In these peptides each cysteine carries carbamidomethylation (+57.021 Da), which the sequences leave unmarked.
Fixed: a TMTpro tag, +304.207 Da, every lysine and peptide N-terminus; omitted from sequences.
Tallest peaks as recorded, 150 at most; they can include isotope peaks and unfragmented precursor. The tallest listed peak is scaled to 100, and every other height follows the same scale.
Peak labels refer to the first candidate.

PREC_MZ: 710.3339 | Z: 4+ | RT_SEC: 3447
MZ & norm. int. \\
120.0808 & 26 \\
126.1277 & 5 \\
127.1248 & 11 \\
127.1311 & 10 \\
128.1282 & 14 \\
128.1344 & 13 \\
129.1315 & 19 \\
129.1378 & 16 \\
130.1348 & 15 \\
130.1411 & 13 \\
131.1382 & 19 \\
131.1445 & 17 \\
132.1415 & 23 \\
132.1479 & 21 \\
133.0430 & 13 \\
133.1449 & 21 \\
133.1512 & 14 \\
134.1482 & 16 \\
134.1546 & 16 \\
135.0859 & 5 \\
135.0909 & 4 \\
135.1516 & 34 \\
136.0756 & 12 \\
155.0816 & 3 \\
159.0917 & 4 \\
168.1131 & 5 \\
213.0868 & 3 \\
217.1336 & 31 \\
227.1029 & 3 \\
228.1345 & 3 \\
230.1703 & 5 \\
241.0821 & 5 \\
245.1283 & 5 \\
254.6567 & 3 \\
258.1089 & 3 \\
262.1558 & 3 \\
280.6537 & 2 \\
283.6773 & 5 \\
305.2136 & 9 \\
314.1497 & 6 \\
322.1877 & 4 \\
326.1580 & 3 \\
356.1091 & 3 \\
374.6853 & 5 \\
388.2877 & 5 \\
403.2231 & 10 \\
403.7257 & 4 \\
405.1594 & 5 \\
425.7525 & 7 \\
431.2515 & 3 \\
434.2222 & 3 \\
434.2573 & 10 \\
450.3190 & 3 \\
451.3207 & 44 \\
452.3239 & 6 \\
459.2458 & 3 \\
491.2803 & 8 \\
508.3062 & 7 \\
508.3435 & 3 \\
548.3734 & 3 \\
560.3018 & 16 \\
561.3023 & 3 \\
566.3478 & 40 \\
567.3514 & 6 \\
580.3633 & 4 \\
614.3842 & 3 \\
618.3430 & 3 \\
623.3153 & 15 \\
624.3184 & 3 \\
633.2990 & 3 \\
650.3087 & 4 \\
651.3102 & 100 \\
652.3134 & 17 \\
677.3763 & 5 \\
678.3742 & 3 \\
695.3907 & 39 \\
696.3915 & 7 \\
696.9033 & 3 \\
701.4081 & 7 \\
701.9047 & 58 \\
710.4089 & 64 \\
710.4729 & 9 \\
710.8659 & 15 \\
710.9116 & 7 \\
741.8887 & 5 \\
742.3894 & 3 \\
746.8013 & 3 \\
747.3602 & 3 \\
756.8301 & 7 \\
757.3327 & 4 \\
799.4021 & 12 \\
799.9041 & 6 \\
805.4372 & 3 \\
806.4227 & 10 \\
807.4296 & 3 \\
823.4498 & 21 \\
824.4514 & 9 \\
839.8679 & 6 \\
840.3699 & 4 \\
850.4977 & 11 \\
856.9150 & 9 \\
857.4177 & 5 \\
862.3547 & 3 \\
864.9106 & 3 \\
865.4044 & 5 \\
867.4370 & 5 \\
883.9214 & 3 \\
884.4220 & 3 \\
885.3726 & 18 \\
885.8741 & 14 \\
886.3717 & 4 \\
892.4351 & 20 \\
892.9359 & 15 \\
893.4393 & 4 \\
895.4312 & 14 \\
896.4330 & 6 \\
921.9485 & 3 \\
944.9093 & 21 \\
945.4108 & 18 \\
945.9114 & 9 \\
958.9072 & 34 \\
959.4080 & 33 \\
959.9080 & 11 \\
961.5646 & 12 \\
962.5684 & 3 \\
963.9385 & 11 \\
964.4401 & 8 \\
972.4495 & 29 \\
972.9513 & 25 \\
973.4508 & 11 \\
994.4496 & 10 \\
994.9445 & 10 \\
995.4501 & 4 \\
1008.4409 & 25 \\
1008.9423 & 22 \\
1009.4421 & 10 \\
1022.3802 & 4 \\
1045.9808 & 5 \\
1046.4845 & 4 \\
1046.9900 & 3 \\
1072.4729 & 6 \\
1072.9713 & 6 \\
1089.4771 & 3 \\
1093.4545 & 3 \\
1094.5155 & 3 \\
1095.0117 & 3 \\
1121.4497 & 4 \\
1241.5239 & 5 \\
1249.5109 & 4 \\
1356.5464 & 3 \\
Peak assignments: 451.3207 [y1]; 566.3478 [y2]; 283.6773 [y2^2+]; 695.3907 [y3]; 823.4498 [y4]; 741.8887 [y9^2+]; 799.4021 [y10^2+]; 856.9150 [y11^2+]; 892.4351 [y12^2+]; 972.4495 [y13^2+]; 1045.9808 [y14^2+]; 1094.5155 [y15^2+]; 434.2573 [b1]; 491.2803 [b2]; 651.3102 [b3]; 895.4312 [b5]; 1241.5239 [b8]; 1356.5464 [b9]; 756.8301 [b10^2+]; 885.3726 [b12^2+]; 958.9072 [b13^2+]; 1008.4409 [b14^2+]; 1072.4729 [b15^2+]; 677.3763 [y3-H2O]; 805.4372 [y4-H2O]; 806.4227 [y4-NH3]; 403.2231 [y4-H2O^2+]; 883.9214 [y12-NH3^2+]; 963.9385 [y13-NH3^2+]; 633.2990 [b3-H2O]; 623.3153 [a3]; 867.4370 [a5]; 217.1336 [int. PF-CO]; 228.1345 [int. VQ]; 245.1283 [int. PF]; 258.1089 [int. QE]; 405.1594 [int. CPF]; 120.0808 [imm. F]; 133.0430 [imm. C(cam)]; 305.2136 [intact tag]; 126.1277 [reporter]; 127.1248 [reporter]; 127.1311 [reporter]; 128.1282 [reporter]; 128.1344 [reporter]; 129.1315 [reporter]; 129.1378 [reporter]; 130.1348 [reporter]; 130.1411 [reporter]; 131.1382 [reporter]; 131.1445 [reporter]; 132.1415 [reporter]; 132.1479 [reporter]; 133.1449 [reporter]; 133.1512 [reporter]; 134.1482 [reporter]; 134.1546 [reporter]; 135.1516 [reporter]; 403.7257 [y4-H2O^2+ isotope]; 452.3239 [y1 isotope]; 567.3514 [y2 isotope]; 624.3184 [a3 isotope]; 652.3134 [b3 isotope]; 678.3742 [y3-H2O isotope]; 696.3915 [y3 isotope]; 742.3894 [y9^2+ isotope]; 757.3327 [b10^2+ isotope]; 799.9041 [y10^2+ isotope]; 807.4296 [y4-NH3 isotope]; 824.4514 [y4 isotope]; 857.4177 [y11^2+ isotope]; 884.4220 [y12-NH3^2+ isotope]; 885.8741 [b12^2+ isotope]; 886.3717 [b12^2+ 2nd isotope]; 892.9359 [y12^2+ isotope]; 893.4393 [y12^2+ 2nd isotope]; 896.4330 [b5 isotope]; 959.4080 [b13^2+ isotope]; 959.9080 [b13^2+ 2nd isotope]; 964.4401 [y13-NH3^2+ isotope]; 972.9513 [y13^2+ isotope]; 973.4508 [y13^2+ 2nd isotope]; 1008.9423 [b14^2+ isotope]; 1009.4421 [b14^2+ 2nd isotope]; 1046.4845 [y14^2+ isotope]; 1046.9900 [y14^2+ 2nd isotope]; 1072.9713 [b15^2+ isotope]; 1095.0117 [y15^2+ isotope]
Peptide matches:
1. EGCPFCADDRPCFVQEDK - almost certain
Elemental formula: C108[13C]14H186N28[15N]4O39S3
Share of listed intensity explained: 72%
Neutral mass: 2837.306 Da

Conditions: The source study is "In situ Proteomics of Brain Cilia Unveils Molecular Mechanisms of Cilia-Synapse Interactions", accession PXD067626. The sample originates from Mus musculus. Experimental condition: extract: streptavidin-enriched biotinylated proteins; fraction: fraction 4. Enzyme used for proteolysis: trypsin. Note that fragmentation was by HCD.